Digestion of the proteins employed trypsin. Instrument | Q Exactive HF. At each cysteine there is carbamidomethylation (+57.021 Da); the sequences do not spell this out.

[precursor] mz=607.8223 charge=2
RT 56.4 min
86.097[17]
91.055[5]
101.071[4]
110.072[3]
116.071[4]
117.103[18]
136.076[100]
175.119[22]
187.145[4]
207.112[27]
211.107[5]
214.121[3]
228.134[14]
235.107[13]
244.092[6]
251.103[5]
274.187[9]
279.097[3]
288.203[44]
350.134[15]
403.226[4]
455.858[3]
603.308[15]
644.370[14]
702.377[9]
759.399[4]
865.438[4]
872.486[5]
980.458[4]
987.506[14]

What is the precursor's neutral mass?
Taking the proton mass 1.00728 off the m/z and then multiplying by 2 gives 1213.630 Da.

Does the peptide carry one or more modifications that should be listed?
No, none to report.

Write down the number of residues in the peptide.
Peptide length = 10 residues.

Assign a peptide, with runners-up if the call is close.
{"VQDLDLQEVR": "99%"}

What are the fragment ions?
m/z 86.097: immonium L/I
m/z 101.071: immonium Q
m/z 175.119: y1
m/z 211.107: b2-NH3
m/z 228.134: b2
m/z 274.187: y2
m/z 403.226: y3
m/z 644.370: y5
m/z 759.399: y6
m/z 872.486: y7
m/z 987.506: y8
Likely interfering peptide: YADYVAEDIR, 2+, precursor 607.79. Ions: b2 235.107, y2 288.203, b3 350.134, y5 603.308, y6 702.377, y7 865.438